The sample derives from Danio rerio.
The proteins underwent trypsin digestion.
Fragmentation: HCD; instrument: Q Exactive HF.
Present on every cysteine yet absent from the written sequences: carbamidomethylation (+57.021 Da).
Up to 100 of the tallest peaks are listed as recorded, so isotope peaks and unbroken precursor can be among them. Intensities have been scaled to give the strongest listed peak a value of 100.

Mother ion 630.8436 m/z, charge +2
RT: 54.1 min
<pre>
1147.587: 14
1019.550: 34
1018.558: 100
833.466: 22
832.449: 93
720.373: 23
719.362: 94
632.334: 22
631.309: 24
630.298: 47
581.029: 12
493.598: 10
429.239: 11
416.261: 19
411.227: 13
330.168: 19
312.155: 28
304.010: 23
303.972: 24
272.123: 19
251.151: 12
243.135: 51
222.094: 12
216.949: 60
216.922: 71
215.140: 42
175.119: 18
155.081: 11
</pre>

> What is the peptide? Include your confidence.
  IESVLSSEQLR [very strong]

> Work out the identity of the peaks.
| m/z | ion |
|---|---|
| 175.119 | y1 |
| 215.140 | a2 |
| 243.135 | b2 |
| 312.155 | b3-H2O |
| 330.168 | b3 |
| 411.227 | b4-H2O |
| 416.261 | y3 |
| 429.239 | b4 |
| 719.362 | y6 |
| 832.449 | y7 |
| 1018.558 | y9 |
| 1147.587 | y10 |

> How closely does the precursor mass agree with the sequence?
Calculated m/z 630.8433 implies an error of +0.4 ppm.

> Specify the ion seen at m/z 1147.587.
The peak at m/z 1147.587 is y10: the last 10 residues (ESVLSSEQLR), charge 1+.

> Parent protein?
Rab GTPase-binding effector protein 1 isoform 1 (rabep1, A0AB13A9T3), residues 299 to 309.

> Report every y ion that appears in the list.
y1, y3, y6, y7, y9 and y10.